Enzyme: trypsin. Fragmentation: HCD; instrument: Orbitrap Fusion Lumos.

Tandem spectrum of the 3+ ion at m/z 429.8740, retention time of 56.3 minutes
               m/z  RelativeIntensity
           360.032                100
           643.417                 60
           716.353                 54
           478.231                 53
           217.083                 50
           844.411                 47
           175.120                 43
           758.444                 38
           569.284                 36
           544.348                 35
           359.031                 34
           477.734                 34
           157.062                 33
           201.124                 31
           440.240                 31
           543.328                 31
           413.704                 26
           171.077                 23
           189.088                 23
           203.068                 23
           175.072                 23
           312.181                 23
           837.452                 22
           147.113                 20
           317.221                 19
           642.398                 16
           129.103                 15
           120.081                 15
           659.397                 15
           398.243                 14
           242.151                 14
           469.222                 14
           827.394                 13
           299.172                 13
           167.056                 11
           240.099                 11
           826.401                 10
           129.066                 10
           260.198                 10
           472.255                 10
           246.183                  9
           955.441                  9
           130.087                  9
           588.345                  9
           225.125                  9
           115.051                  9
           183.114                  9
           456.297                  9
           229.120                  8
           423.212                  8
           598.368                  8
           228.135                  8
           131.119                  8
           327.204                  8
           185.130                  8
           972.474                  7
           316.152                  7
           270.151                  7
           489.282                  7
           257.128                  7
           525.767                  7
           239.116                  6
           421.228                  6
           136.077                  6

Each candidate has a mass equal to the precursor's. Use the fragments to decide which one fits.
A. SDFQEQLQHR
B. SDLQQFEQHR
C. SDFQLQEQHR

Answer: B
Matched b and y ions per candidate: 4 for A, 9 for B and 5 for C.

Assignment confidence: 99%
Peak identities: y1 (175.120) | y2 (312.181) | y3 (440.240) | y4 (569.284) | y5 (716.353) | y6 (844.411) | y7 (972.474) | b2 (203.068) | b3 (316.152) | y3-NH3 (423.212) | y6-H2O (826.401) | y6-H2O++ (413.704) | y7-NH3 (955.441) | y7-H2O++ (477.734) | y7-NH3++ (478.231) | a2 (175.072) | immonium F (120.081)